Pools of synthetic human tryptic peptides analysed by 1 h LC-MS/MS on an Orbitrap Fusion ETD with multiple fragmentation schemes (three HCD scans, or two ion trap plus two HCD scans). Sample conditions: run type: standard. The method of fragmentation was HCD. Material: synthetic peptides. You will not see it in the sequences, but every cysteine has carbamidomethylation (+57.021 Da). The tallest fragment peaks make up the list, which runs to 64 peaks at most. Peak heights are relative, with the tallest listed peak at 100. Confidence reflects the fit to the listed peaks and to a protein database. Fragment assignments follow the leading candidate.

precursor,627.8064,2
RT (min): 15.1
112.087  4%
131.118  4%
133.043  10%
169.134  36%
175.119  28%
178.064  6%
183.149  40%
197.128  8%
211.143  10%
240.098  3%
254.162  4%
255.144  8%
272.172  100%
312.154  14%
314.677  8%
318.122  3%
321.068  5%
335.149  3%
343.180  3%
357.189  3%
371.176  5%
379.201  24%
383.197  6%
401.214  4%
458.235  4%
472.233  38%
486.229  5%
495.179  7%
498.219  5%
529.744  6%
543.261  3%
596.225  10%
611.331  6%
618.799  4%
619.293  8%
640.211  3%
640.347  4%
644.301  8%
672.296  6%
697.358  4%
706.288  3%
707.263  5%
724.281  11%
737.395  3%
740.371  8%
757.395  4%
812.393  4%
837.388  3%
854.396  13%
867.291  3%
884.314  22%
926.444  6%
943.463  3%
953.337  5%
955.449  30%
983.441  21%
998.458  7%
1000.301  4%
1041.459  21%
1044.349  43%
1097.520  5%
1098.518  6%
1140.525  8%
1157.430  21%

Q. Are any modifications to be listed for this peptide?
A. No modifications to list.

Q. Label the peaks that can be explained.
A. y1 = 175.119, y2 = 272.172, y3 = 401.214, y5++ = 314.677, y6 = 757.395, y6++ = 379.201, y8 = 943.463, y8++ = 472.233, y9++ = 529.744, b2 = 197.128, b3 = 312.154, b5 = 498.219, b8 = 854.396, b9 = 983.441, y2-H2O = 254.162, y2-NH3 = 255.144, y5-NH3 = 611.331, y6-NH3 = 740.371, y9-NH3 = 1041.459, y10-NH3 = 1140.525, a2 = 169.134, a9 = 955.449, parent-H2O++ = 618.799, parent-NH3++ = 619.293, int. EAR = 357.189, int. EARE = 486.229, immonium R-NH3 = 112.087

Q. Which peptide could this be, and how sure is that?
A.
1) PVDADEAREPR, firm

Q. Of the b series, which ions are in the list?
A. b2, b3, b5, b8 and b9.